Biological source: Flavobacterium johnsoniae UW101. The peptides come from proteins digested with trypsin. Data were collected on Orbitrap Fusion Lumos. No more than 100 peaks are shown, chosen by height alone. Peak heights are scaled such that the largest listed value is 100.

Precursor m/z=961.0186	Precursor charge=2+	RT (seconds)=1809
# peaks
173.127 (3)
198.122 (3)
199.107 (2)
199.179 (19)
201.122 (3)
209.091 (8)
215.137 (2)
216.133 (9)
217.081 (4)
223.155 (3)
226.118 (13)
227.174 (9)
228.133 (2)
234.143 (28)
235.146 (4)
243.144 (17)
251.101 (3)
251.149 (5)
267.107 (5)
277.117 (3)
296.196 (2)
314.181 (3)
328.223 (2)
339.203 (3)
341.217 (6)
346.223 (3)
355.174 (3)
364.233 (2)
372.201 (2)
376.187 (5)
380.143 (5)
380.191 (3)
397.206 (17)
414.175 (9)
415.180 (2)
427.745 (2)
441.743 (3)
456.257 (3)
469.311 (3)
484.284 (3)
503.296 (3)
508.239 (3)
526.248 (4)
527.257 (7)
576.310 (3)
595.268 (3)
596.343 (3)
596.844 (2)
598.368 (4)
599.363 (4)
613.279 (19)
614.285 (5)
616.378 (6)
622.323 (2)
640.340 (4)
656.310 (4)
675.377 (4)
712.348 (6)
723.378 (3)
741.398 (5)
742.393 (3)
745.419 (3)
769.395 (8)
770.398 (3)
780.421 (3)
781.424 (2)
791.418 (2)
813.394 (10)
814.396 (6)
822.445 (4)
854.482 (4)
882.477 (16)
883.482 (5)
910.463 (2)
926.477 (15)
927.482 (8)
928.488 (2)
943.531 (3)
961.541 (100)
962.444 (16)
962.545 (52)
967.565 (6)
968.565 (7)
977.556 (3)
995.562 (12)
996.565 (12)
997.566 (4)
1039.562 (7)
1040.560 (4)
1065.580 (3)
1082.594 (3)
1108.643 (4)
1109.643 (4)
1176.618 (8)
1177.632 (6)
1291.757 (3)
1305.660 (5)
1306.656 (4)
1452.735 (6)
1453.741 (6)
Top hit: IINKFEHIITVSEYSK - 99%
PTMs: none
Formula: C89H141N21O26
Calculated mass: 1920.0357 Da
Precursor mass error: -6.8 ppm
Explained intensity: 57%
Bond coverage: 13 of 15
Protein match: Candidate alpha-glycosyltransferase Glycosyltransferase family 4 (Fjoh_0340, A5FN35)
Protein positions: 133-148
Taxon: Flavobacterium johnsoniae
Stretches of unproven order: S15-K16
Fragment matches:
m/z 173.127: internal-TV-CO
m/z 199.179: a2
m/z 201.122: internal-TV
m/z 215.137: internal-IT
m/z 216.133: y2-H2O
m/z 217.081: internal-SE
m/z 223.155: internal-HI-CO
m/z 227.174: b2
m/z 228.133: internal-IN
m/z 234.143: y2
m/z 235.146: y2 isotope
m/z 243.144: internal-NK
m/z 251.101: internal-YS
m/z 251.149: internal-HI
m/z 267.107: internal-EH
m/z 277.117: internal-FE
m/z 328.223: internal-IIT
m/z 341.217: b3
m/z 364.233: internal-HII
m/z 380.143: internal-SEY
m/z 380.191: internal-EHI
m/z 397.206: y3
m/z 414.175: internal-FEH
m/z 415.180: internal-FEH isotope
m/z 469.311: b4
m/z 503.296: internal-INKF
m/z 508.239: y4-H2O
m/z 526.248: y4
m/z 527.257: internal-FEHI
m/z 595.268: y5-H2O
m/z 596.343: b10-H2O 2+
m/z 596.844: b10-H2O 2+ isotope
m/z 598.368: b5-H2O
m/z 613.279: y5
m/z 614.285: y5 isotope
m/z 616.378: b5
m/z 712.348: y6
m/z 745.419: b6
m/z 813.394: y7
m/z 814.396: y7 isotope
m/z 854.482: a7
m/z 882.477: b7
m/z 883.482: b7 isotope
m/z 926.477: y8
m/z 927.482: y8 isotope
m/z 928.488: y8 2nd isotope
m/z 967.565: a8
m/z 968.565: a8 isotope
m/z 977.556: b8-H2O
m/z 995.562: b8
m/z 996.565: b8 isotope
m/z 997.566: b8 2nd isotope
m/z 1039.562: y9
m/z 1040.560: y9 isotope
m/z 1108.643: b9
m/z 1109.643: b9 isotope
m/z 1176.618: y10
m/z 1305.660: y11
m/z 1306.656: y11 isotope
m/z 1452.735: y12
m/z 1453.741: y12 isotope